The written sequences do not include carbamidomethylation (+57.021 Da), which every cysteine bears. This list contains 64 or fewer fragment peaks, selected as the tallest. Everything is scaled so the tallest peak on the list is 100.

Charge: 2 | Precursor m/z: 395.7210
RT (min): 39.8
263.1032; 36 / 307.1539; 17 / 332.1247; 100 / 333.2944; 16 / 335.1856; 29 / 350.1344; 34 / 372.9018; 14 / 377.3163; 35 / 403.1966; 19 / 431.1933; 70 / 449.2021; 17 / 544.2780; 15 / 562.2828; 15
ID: DFSVLPL [95%]
Molecular formula: C38H59N7O11
Calculated mass: 789.4273 Da
Matched intensity: 69%
Source protein: General secretion pathway protein E, N-terminal domain protein (MXAN_4667, Q1D3E0)
Residues: 86-92
Measured neutral mass: 789.427 Da
Peptide ends: one end was not made by the enzyme
Residues whose order the peaks leave open: D1-F2, P6-L7
Ions assigned:
- 263.10: b2
- 332.12: b3-H2O
- 350.13: b3
- 431.19: b4-H2O
- 449.20: b4
- 544.28: b5-H2O
- 562.28: b5

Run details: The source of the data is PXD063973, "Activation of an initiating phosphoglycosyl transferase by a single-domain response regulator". The sample originates from Myxococcus xanthus DK 1622. The proteins were cleaved with trypsin. Acquired on Orbitrap Exploris 480 with HCD.